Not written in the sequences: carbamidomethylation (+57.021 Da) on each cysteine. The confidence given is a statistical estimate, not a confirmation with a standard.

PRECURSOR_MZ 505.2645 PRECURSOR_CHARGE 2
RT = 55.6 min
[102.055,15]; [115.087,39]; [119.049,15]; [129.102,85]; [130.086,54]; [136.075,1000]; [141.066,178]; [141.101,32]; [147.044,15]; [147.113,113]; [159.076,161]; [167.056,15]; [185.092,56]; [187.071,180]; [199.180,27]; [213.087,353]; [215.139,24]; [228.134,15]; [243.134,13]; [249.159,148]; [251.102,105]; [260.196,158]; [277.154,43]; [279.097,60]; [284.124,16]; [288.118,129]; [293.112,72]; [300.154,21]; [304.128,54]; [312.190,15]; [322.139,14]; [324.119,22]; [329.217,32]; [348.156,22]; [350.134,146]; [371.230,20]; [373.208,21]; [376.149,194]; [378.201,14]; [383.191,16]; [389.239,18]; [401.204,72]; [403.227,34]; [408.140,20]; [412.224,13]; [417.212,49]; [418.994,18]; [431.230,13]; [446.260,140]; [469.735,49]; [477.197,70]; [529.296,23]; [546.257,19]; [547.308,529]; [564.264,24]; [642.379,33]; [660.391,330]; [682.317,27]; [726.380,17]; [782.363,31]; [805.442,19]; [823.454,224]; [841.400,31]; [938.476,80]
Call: ADYLTGELK
Match probability: 0.99
Runners-up: nothing close
Molecular formula: C45H72N10O16
Calculated monoisotopic mass: 1008.5128 Da
Mass error: +1.7 ppm
Bonds covered: 8 of 8
Order taken from the database: none
Explained peaks:
  147.113 y(1)
  260.196 y(2)
  389.239 y(3)
  446.260 y(4)
  547.308 y(5)
  660.391 y(6)
  823.454 y(7)
  938.476 y(8)
  187.071 b(2)
  350.134 b(3)
  564.264 b(5)
  129.102 y(1)-H2O
  130.086 y(1)-NH3
  371.230 y(3)-H2O
  529.296 y(5)-H2O
  642.379 y(6)-H2O
  805.442 y(7)-H2O
  403.227 y(7)-H2O²⁺
  546.257 b(5)-H2O
  159.076 a(2)
  322.139 a(3)
  215.139 LT internal
  243.134 EL internal
  249.159 YL-CO internal
  251.102 DY-CO internal
  277.154 YL internal
  279.097 DY internal
  288.118 TGE internal
  300.154 GEL internal
  378.201 YLT internal
  401.204 LTGE internal
  102.055 imm. E
  136.075 imm. Y

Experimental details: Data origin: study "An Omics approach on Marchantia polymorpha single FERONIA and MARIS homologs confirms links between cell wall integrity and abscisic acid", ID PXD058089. Species: Marchantia polymorpha. Sample conditions: run type: fraction series; material: thallus with rhizoids; pooled conditions: Tak-1, Tak-2, Mpfer-1, Mpmri-1; extract: strong cation exchange fractionation; fraction: SCX fraction 5. The protease here was trypsin. Mass spectrometer Q Exactive Plus, fragmentation HCD.